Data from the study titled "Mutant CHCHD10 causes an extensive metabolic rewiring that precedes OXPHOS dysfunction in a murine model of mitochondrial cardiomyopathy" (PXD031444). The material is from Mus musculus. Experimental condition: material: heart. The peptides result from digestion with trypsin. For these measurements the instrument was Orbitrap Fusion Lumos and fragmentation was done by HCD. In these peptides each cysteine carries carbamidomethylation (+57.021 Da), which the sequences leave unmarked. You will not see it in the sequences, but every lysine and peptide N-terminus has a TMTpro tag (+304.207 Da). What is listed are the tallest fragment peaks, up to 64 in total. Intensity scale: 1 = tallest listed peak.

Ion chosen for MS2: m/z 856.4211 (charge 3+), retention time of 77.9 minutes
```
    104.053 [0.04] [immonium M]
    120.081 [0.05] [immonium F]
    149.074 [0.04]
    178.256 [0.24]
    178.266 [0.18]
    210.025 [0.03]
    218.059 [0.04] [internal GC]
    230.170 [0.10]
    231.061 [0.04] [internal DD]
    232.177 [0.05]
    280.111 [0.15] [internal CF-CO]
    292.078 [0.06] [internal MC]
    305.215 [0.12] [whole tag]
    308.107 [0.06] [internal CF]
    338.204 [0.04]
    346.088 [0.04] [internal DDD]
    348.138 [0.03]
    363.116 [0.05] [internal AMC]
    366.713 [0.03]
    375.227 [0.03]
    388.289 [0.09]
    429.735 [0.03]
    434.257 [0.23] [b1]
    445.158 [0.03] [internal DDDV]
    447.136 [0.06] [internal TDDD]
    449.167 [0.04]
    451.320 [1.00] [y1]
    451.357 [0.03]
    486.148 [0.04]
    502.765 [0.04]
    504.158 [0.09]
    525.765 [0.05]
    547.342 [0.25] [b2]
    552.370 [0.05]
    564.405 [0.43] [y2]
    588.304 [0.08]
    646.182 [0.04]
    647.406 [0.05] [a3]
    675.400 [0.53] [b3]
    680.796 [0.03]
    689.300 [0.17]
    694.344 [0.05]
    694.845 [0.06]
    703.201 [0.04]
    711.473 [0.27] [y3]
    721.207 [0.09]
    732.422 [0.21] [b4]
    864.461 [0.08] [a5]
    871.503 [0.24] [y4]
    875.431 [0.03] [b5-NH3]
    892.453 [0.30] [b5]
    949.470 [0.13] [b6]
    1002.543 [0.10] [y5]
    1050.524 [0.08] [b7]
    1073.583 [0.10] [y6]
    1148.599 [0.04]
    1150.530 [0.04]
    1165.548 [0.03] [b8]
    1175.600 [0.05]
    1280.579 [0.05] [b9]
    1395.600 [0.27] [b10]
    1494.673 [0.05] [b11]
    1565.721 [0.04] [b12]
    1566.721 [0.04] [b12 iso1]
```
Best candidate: ELQGCGTDDDVAMCFIK [0.99]
PTMs: only the fixed ones
Chemical formula: C96[13C]14H177N23[15N]4O36S3
Theoretical neutral mass: 2566.2363 Da
Precursor error: +2.0 ppm
Matched intensity: 73%
Protein: Obscurin (Obscn, A2AAJ9)
Order taken from the database: none